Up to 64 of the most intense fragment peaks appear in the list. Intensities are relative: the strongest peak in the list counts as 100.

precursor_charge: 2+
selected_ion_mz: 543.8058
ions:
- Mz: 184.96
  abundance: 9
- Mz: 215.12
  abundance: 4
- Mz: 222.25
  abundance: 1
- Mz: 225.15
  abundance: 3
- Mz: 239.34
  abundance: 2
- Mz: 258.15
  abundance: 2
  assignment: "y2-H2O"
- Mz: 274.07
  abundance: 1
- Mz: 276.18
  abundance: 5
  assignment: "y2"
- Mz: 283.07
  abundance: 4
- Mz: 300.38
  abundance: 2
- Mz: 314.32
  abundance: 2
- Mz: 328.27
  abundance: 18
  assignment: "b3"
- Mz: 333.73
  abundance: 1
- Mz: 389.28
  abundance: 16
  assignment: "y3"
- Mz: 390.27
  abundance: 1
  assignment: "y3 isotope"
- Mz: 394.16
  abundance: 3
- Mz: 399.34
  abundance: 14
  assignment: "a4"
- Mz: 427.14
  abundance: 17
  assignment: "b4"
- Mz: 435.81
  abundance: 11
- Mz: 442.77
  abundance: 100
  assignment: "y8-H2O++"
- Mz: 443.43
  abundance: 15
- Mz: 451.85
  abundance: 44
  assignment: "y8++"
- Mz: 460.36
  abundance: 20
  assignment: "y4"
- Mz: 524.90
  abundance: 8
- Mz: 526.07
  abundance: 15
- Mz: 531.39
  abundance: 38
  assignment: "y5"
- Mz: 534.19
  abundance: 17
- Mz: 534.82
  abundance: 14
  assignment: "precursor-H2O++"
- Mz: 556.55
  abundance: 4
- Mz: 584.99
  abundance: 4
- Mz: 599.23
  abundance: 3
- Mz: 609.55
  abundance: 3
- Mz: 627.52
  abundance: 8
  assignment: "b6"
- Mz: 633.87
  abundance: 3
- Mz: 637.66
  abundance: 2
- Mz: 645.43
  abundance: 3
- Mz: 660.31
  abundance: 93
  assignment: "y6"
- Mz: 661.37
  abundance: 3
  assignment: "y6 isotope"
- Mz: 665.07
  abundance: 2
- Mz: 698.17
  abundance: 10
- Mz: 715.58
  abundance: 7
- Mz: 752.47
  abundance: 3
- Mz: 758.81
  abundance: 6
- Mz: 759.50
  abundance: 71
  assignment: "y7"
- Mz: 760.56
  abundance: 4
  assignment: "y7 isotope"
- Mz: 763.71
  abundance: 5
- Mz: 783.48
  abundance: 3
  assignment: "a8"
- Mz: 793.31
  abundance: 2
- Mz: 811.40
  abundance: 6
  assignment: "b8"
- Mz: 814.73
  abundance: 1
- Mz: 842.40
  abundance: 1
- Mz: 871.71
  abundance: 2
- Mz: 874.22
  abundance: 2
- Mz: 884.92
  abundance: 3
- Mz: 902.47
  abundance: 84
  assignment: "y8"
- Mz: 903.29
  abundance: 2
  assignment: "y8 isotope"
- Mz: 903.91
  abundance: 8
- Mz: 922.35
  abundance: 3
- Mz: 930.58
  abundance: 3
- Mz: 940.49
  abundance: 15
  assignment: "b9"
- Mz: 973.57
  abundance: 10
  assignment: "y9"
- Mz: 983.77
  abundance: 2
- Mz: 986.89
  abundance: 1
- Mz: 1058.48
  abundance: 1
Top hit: LAE(+14.02)VEAALEK
Conf.: 90%
Precursor error: +0.2 ppm
Matched intensity: 76%
Source protein: Plectin (PLEC, Q15149)
Protein positions: 1499-1508
Observed mass: 1085.597 Da
Order not shown by the fragments: none

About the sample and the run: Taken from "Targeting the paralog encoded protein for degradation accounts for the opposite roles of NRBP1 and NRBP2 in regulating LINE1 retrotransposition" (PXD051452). The sample comes from Homo sapiens. The sample: strain: MCF-7; material: cells; extract: immunoprecipitate, in-gel trypsin digest. The sample was digested using trypsin. Low-resolution MS/MS; allow 0.5 m/z on fragment masses.